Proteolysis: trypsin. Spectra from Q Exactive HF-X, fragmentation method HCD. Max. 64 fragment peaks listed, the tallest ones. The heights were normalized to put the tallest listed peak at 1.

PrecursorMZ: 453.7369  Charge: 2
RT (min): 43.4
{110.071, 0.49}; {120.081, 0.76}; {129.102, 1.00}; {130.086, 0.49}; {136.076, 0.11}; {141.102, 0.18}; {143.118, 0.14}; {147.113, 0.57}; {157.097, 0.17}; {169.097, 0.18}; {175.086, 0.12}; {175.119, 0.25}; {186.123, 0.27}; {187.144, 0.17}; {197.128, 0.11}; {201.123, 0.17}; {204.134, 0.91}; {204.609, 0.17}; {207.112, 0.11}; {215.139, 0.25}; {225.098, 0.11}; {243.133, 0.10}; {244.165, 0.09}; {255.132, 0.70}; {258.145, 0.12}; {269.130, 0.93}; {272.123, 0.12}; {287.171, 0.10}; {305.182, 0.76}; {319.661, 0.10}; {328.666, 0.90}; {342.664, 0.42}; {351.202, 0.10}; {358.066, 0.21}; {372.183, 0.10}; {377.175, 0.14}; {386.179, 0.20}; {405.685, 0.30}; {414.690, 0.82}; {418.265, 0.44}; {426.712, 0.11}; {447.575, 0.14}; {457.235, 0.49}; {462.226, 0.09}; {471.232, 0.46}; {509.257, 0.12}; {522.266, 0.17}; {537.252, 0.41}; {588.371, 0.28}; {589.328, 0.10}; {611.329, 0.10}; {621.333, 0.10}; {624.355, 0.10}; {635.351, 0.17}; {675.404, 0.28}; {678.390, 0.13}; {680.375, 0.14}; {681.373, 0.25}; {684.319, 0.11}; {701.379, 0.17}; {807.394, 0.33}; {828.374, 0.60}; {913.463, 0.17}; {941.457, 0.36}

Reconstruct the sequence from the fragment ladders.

Precursor m/z 453.7369 at 2+ works out to 905.459 Da neutral mass.

Beginning at water plus a proton (19.018), read the y ions from the C-terminus:
y1 147.113: +128.095 = K
y2 204.134: +57.021 = G
y3 351.202: +147.068 = F
y5 522.266: +171.064 = possibly G + N (order not shown)
y6 635.351: +113.085 = L/I
y8 807.394: +172.043 = possibly D + G (order not shown)
Between the last y ion and the whole peptide (MH+): 99.07 = V

Reading the b ions from the N-terminus, with a proton (1.007) as the start:
b ion 157.097: +156.090 = possibly R, or G + V (order not shown)
b ion 272.123: +115.026 = D

Joining the ladders at b 157.097 and y 807.394: 57.02 = G

So far the sequence reads VGDL<171.064>FGK, with masses in place of the unread parts. L is written for L/I.

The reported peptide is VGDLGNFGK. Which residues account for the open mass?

171.064: GN, 171.064 by calculation
Its calculated mass is 905.461 Da, and the precursor gives 905.459.

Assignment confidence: very strong, 99%
Peaks accounted for: 120.081 [F immonium]; 129.102 [a2]; 130.086 [y1-NH3]; 147.113 [y1]; 157.097 [b2]; 186.123 [y2-H2O]; 204.134 [y2]; 272.123 [b3]; 351.202 [y3]; 522.266 [y5]; 635.351 [y6]; 807.394 [y8]
Probably mixed in: HRNEFSGILTGK/3 at m/z 453.58, with 305.182 [y3]; 418.265 [y4]; 537.252 [b4]; 588.371 [y6]; 675.404 [y7]; 684.319 [b5]; 828.374 [b7]; 941.457 [b8]